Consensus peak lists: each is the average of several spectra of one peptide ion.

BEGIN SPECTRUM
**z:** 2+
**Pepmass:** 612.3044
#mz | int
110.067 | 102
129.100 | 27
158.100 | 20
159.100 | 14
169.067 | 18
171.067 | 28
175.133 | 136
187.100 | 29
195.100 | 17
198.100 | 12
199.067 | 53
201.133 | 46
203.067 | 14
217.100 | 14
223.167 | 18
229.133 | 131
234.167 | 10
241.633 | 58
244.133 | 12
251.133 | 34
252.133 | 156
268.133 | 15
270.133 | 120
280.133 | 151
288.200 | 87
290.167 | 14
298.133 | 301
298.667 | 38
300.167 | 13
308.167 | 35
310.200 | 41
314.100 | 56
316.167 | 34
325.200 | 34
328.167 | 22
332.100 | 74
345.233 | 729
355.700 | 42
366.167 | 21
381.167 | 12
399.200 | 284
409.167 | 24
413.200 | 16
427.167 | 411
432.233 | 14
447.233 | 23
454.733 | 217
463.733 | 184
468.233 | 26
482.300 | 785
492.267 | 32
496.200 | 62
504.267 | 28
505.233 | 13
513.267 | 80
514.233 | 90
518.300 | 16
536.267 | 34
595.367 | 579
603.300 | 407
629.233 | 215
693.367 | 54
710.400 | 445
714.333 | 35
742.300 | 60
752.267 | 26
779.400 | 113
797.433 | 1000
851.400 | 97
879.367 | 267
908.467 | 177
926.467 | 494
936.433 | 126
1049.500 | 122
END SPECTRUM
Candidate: Q(-17.03)SVESDIHGLR
Confidence: 0.99
Modified residues: cyclisation to pyroglutamate on Q1
Chemical formula: C51H82N16O19
Protein: Keratin, type I cytoskeletal 18 (Krt18, Q5BJY9)
Location: 169-179
Species: Rattus norvegicus
Residues the ladder does not order: Q1-S2
Explained peaks:
288.200	y2+
345.233	y3+
482.300	y4+
595.367	y5+
710.400	y6+
355.700	y6++
797.433	y7+
926.467	y8+
463.733	y8++
513.267	y9++
199.067	b2+
298.133	b3+
427.167	b4+
514.233	b5+
629.233	b6+
742.300	b7+
879.367	b8+
936.433	b9+
1049.500	b10+
693.367	y6-NH3+
779.400	y7-H2O+
908.467	y8-H2O+
454.733	y8-H2O++
504.267	y9-H2O++
280.133	b3-H2O+
409.167	b4-H2O+
496.200	b5-H2O+
714.333	a7+
603.300	parent-H2O++
203.067	internal-SD
308.167	internal-IHG

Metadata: The sample under study is from Rattus norvegicus. For these spectra the fragmentation method was CID.